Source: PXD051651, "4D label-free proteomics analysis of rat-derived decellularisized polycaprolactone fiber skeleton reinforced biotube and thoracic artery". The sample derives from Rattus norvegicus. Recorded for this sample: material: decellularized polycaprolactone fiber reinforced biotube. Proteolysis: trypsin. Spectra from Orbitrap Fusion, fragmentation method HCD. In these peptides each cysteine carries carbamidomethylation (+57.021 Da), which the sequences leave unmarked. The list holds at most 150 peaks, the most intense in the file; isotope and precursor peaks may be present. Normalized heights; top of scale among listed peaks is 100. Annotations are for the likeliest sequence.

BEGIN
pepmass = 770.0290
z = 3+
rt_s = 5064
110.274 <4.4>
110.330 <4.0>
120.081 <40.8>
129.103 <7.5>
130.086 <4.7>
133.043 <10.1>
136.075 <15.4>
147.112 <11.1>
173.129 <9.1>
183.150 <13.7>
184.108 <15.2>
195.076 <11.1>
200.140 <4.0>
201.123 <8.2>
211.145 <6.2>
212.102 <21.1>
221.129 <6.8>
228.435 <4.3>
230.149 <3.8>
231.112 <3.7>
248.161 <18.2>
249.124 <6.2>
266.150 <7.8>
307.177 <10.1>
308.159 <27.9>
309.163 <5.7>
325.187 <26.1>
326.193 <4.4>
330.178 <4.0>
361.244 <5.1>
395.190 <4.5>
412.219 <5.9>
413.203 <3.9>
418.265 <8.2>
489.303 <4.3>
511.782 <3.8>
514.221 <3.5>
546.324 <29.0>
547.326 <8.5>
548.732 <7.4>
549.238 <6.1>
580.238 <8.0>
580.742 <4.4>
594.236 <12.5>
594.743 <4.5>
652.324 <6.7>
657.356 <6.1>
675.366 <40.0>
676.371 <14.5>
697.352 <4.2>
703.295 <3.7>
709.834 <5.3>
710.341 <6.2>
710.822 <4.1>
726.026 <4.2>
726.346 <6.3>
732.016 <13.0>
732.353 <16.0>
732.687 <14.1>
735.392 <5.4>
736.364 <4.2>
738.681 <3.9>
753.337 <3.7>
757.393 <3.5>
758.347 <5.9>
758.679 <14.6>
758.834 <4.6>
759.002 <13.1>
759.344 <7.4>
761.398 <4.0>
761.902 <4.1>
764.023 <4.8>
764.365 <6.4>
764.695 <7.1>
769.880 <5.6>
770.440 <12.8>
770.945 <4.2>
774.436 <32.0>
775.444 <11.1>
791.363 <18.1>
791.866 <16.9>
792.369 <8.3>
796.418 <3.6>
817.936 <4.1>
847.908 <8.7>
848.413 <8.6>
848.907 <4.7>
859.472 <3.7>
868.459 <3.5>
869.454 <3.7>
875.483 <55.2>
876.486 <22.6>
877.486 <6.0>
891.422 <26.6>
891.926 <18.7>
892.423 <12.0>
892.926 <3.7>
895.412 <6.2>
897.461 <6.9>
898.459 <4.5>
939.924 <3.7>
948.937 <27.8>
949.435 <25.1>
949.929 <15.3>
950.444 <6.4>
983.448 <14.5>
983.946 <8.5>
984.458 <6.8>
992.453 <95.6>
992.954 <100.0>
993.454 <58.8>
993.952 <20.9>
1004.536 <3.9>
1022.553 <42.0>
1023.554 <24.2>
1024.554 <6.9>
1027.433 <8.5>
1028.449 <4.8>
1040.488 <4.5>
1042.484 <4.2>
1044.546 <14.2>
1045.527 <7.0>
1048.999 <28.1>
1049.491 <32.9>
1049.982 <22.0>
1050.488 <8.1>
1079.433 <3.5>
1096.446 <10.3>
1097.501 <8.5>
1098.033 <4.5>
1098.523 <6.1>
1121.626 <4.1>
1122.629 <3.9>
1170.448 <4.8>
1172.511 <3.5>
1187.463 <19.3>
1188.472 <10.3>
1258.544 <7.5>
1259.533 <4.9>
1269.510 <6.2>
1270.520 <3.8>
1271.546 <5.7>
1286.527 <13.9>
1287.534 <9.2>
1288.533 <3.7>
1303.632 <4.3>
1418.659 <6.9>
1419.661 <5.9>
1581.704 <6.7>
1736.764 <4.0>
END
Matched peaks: 120.081 (F immonium), 129.103 (y1-H2O), 130.086 (y1-NH3), 133.043 (C(cam) immonium), 136.075 (Y immonium), 147.112 (y1), 183.150 (internal PL-CO), 184.108 (a2), 195.076 (b2-NH3), 201.123 (y4-NH3²⁺), 211.145 (internal PL), 212.102 (b2), 221.129 (internal FT-CO), 230.149 (y2-H2O), 231.112 (internal FT-H2O), 248.161 (y2), 249.124 (internal FT), 307.177 (b3-H2O), 308.159 (b3-NH3), 309.163 (b3-NH3+i), 325.187 (b3), 326.193 (b3+i), 361.244 (y3), 395.190 (b4-NH3), 412.219 (b4), 413.203 (internal PLSD), 418.265 (y4), 489.303 (y5), 511.782 (y10²⁺), 546.324 (y6), 547.326 (y6+i), 657.356 (y7-H2O), 675.366 (y7), 676.371 (y7+i), 709.834 (y13²⁺), 710.341 (b7-NH3), 732.016 (y20³⁺), 732.353 (y20³⁺+i), 732.687 (y20³⁺+2i), 764.023 (precursor-H2O³⁺), 774.436 (y8), 775.444 (y8+i), 791.363 (y14²⁺), 791.866 (y14²⁺+i), 792.369 (y14²⁺+2i), 847.908 (y15²⁺), 848.413 (y15²⁺+i), 875.483 (y9), 876.486 (y9+i), 877.486 (y9+2i), 891.422 (y16²⁺), 891.926 (y16²⁺+i), 892.423 (y16²⁺+2i), 892.926 (y16²⁺+3i), 939.924 (y17-H2O²⁺), 948.937 (y17²⁺), 949.435 (y17²⁺+i), 949.929 (y17²⁺+2i), 983.448 (y18-H2O²⁺), 983.946 (y18-H2O²⁺+i), 992.453 (y18²⁺), 992.954 (y18²⁺+i), 993.454 (y18²⁺+2i), 993.952 (y18²⁺+3i), 1004.536 (y10-H2O), 1022.553 (y10), 1023.554 (y10+i), 1024.554 (y10+2i), 1027.433 (b9), 1040.488 (y19-NH3²⁺), 1048.999 (y19²⁺), 1121.626 (y11), 1122.629 (y11+i), 1170.448 (b10-NH3), 1187.463 (b10), 1188.472 (b10+i), 1258.544 (a11), 1269.510 (b11-NH3), 1270.520 (b11-NH3+i), 1286.527 (b11), 1287.534 (b11+i), 1288.533 (b11+2i), 1418.659 (y13), 1419.661 (y13+i)
Best hit: NPLSDSLYDCVFTVEGAGLTK + a sodium ion in place of a proton (+21.982 Da) (site open) 90%
Protein match: Protein-glutamine gamma-glutamyltransferase 2 (Tgm2, Q9WVJ6)